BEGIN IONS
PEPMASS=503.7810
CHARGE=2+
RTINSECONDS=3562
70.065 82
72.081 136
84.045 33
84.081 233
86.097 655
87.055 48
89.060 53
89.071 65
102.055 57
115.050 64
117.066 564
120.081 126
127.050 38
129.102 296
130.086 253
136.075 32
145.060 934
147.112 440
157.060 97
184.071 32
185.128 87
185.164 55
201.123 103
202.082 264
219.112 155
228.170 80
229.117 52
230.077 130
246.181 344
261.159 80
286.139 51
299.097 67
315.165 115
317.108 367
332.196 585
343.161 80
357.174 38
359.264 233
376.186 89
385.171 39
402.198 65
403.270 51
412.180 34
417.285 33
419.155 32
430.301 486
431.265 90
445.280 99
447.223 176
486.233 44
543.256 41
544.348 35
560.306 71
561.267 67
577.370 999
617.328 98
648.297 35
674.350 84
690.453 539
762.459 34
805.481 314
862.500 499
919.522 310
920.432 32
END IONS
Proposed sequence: SGGDLFALVK (prob. 99%)
Modifications: none | Chemical formula: C46H75N11O14 | Mass error: -2.0 ppm | Intensity explained: 88% | Protein: Innexin (inx, G4V7R3) | Neutral mass: 1005.547 Da
Interpreted peaks: 72.08 = imm. V; 84.08 = imm. K-NH3; 86.10 = imm. L/I; 87.06 = int(GG-CO); 115.05 = int(GG); 117.07 = a(2); 120.08 = imm. F; 127.05 = b(2)-H2O; 129.10 = y(1)-H2O; 130.09 = y(1)-NH3; 145.06 = b(2); 147.11 = y(1); 184.07 = b(3)-H2O; 185.13 = int(AL); 201.12 = int(DL-CO); 202.08 = b(3); 219.11 = int(FA); 228.17 = y(2)-H2O; 229.12 = int(DL); 230.08 = int(GGD); 246.18 = y(2); 261.16 = int(LF); 286.14 = int(GDL); 299.10 = b(4)-H2O; 317.11 = b(4); 332.20 = int(LFA); 343.16 = int(GGDL); 359.26 = y(3); 376.19 = int(DLF); 412.18 = b(5)-H2O; 430.30 = y(4); 431.27 = int(FALV); 445.28 = int(LFAL); 447.22 = int(DLFA); 577.37 = y(5); 648.30 = b(7); 690.45 = y(6); 805.48 = y(7); 862.50 = y(8); 919.52 = y(9)

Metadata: Species sampled: Schistosoma mansoni. Sample conditions: material: esophageal fragment of adult worm; time: adult, 45 days after mouse infection. The digest was prepared with trypsin. The experiment used Q Exactive HF as its mass spectrometer.